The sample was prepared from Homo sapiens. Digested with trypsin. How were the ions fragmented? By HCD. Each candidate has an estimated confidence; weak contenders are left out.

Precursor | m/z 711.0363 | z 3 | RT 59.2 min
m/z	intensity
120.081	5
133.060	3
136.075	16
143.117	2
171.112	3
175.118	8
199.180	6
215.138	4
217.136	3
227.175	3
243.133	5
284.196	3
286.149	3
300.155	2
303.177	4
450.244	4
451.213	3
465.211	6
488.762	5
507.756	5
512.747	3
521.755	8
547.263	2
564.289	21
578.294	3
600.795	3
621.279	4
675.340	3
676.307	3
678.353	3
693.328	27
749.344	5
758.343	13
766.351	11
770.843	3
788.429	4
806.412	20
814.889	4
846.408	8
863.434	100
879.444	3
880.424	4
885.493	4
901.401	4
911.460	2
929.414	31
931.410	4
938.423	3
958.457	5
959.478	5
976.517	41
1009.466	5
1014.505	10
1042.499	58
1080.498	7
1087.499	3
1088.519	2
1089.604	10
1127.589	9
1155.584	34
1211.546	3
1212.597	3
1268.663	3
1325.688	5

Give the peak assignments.
imm F 120.081 | imm Y 136.075 | internal IG-CO 143.117 | internal IG 171.112 | y1 175.118 | internal LI-CO 199.180 | internal LE-CO 215.138 | internal LI 227.175 | internal LE 243.133 | internal IIG 284.196 | y2-NH3 286.149 | internal GLE 300.155 | y2 303.177 | y3 450.244 | b7^2 465.211 | y8^2 488.762 | b8-H2O^2 512.747 | b8^2 521.755 | y4-NH3 547.263 | y4 564.289 | b9^2 578.294 | y5-NH3 676.307 | y5 693.328 | b6 766.351 | y6 806.412 | y7-NH3 846.408 | y7 863.434 | b7 929.414 | y8 976.517 | a8 1014.505 | b8 1042.499 | y9 1089.604 | a9 1127.589 | b9 1155.584 | b10 1268.663 | b11 1325.688

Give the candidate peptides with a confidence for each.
{"FRETTMYLIIGLENFQR": "almost certain, 99%"}